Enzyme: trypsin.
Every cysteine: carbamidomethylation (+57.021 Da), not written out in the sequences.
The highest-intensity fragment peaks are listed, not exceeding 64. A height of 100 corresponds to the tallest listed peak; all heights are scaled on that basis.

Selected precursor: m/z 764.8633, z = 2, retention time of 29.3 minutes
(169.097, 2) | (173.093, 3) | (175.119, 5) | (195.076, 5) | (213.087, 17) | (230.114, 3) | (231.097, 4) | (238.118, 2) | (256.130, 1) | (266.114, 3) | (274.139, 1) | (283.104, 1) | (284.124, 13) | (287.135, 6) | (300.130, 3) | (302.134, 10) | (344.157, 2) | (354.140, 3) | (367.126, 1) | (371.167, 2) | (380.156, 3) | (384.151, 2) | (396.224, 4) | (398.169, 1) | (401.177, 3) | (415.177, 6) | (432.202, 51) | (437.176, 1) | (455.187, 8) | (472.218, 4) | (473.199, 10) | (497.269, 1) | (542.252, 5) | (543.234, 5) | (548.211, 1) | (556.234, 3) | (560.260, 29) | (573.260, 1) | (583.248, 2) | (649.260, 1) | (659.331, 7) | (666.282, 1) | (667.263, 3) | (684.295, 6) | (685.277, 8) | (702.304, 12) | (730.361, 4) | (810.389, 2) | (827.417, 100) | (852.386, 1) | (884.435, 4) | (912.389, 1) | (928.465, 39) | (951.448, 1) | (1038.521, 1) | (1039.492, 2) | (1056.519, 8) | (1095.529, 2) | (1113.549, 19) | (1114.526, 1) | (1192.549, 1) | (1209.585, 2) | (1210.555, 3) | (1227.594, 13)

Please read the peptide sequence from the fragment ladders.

Precursor record: m/z 764.8633 | charge 2+ | neutral mass 1527.712 Da.

From a start of water plus a proton (19.018), the y ions read from the C-terminal end:
y1 175.119: +156.101 = R
y3 432.202: +257.083 = possibly C(+57.02) + P, or E + Q
y4 560.260: +128.058 = Q
y5 659.331: +99.071 = V
y6 730.361: +71.030 = A
y7 827.417: +97.056 = P
y8 928.465: +101.048 = T
y9 1056.519: +128.054 = Q
y10 1113.549: +57.030 = G
y11 1227.594: +114.045 = N
From the last y ion to the whole peptide (MH+): 301.13 = possibly D + W

b series from the N-terminal end, starting value H+ (1.007):
b2 231.097: +230.090 = possibly E + T, or M + V
b3 302.134: +71.037 = A
b5 473.199: +171.065 = possibly G + N
b7 702.304: +229.105 = possibly Q + T

These singly charged ions give only part of the sequence: (230.090 Da)ANGQTPAVQ(257.083 Da)R.

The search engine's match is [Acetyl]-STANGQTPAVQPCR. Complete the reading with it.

[Acetyl]-ST accounts for the 230.090 gap (calc. 230.090).
PC[Carbamidomethyl] accounts for the 257.083 gap (calc. 257.083).
Total: 1527.710 Da calculated, 1527.712 Da from the precursor.

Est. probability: 99%
Assignments: 169.097 (int. PA) | 173.093 (int. TA) | 175.119 (y1) | 213.087 (b2-H2O) | 230.114 (int. QT) | 231.097 (b2) | 274.139 (a3) | 284.124 (b3-H2O) | 287.135 (int. TAN) | 300.130 (int. NGQ) | 302.134 (b3) | 344.157 (int. TANG) | 371.167 (int. ANGQ) | 396.224 (int. PAVQ) | 398.169 (b4-H2O) | 401.177 (int. NGQT) | 415.177 (y3-NH3) | 432.202 (y3) | 455.187 (b5-H2O) | 473.199 (b5) | 542.252 (y4-H2O) | 543.234 (y4-NH3) | 560.260 (y4) | 583.248 (b6-H2O) | 659.331 (y5) | 684.295 (b7-H2O) | 685.277 (b7-NH3) | 702.304 (b7) | 730.361 (y6) | 810.389 (y7-NH3) | 827.417 (y7) | 852.386 (b9-H2O) | 928.465 (y8) | 951.448 (b10-H2O) | 1038.521 (y9-H2O) | 1039.492 (y9-NH3) | 1056.519 (y9) | 1095.529 (y10-H2O) | 1113.549 (y10) | 1209.585 (y11-H2O) | 1210.555 (y11-NH3) | 1227.594 (y11)